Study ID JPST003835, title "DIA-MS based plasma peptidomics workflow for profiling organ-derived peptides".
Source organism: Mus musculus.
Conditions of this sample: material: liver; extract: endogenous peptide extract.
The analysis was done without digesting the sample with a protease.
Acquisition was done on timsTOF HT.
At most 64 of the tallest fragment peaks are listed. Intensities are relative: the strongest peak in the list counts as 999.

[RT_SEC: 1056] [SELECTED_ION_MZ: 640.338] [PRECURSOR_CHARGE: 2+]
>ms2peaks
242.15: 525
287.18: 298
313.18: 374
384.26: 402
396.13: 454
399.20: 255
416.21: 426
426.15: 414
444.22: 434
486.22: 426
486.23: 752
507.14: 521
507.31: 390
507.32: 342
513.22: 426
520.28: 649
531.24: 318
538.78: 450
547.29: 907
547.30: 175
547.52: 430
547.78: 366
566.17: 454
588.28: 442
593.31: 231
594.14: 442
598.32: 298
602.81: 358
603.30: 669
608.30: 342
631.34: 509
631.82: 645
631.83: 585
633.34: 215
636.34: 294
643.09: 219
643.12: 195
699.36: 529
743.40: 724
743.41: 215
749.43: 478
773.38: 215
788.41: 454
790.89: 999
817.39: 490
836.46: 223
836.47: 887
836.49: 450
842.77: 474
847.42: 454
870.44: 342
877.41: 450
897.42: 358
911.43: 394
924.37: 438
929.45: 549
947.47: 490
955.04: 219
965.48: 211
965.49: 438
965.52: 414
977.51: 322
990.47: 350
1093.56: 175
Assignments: 507.31: y4, 636.34: y5 +E, 749.43: y6 +L, 836.46: y7 +S, 965.49: y8 +E, 1093.56: y9 +Q, 547.29: y9(2+), 444.22: b4, 531.24: b5 +S, 773.38: b7 +LE, 602.81: b10(2+) +RKF, 513.22: b5-H2O, 520.28: b9-H2O(2+), 631.34: precursor-H2O(2+), 631.82: precursor-NH3(2+)
Sequences that fit: {"SVQESLERKFG": "99%"}
PTMs: none
Cleavages seen: 7 of 10
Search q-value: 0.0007
Protein: Glutamate dehydrogenase 1, mitochondrial (Glud1, P26443)
Taxon: Mus musculus
Order not shown by the fragments: S1-V2, R8-F10